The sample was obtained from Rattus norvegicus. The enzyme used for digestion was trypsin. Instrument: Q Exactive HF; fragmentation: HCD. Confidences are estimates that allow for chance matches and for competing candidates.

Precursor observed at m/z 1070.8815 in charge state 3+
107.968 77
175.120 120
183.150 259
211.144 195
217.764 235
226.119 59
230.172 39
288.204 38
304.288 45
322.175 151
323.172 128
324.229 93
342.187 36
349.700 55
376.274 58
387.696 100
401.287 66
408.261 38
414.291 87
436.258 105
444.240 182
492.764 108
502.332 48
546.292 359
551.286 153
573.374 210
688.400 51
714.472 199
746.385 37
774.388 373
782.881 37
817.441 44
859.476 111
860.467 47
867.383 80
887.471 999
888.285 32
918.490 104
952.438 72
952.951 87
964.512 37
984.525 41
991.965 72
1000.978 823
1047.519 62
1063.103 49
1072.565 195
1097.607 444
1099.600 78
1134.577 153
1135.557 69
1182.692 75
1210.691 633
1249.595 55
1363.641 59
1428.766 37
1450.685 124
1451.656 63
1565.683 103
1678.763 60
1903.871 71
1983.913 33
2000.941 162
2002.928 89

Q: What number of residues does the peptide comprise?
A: A total of 27 residues.

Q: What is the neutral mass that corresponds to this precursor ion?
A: The expression (m/z − 1.00728) × 3 evaluates to 3209.623 Da.

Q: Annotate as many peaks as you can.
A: y1 at 175.120 | LP-CO internal at 183.150 | LP internal at 211.144 | QP internal at 226.119 | intact tag at 230.172 | y2 at 288.204 | PPQ internal at 323.172 | LPI internal at 324.229 | PML internal at 342.187 | y3 at 401.287 | LPPQ internal at 436.258 | y4 at 502.332 | b3 at 546.292 | PPQLD internal at 551.286 | y5 at 573.374 | y6 at 688.400 | b5 at 774.388 | y7 at 817.441 | a6 at 859.476 | b6 at 887.471 | y8 at 918.490 | y17 2+ at 952.438 | b7 at 984.525 | y18-H2O 2+ at 991.965 | y18 2+ at 1000.978 | y9 at 1047.519 | b8 at 1097.607 | y10 at 1134.577 | a9 at 1182.692 | b9 at 1210.691 | y11 at 1249.595 | y12 at 1363.641 | y13 at 1450.685 | y14 at 1565.683 | y15 at 1678.763 | y17 at 1903.871 | y18-NH3 at 1983.913 | y18 at 2000.941

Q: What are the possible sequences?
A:
1. [TMT6plex]-MGQPMLPILPPQLDSNDSETEDATLLR (confident)

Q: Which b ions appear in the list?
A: b3, b5, b6, b7, b8 and b9.

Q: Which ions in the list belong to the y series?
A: y1, y2, y3, y4, y5, y6, y7, y8, y9, y10, y11, y12, y13, y14, y15, y17 and y18.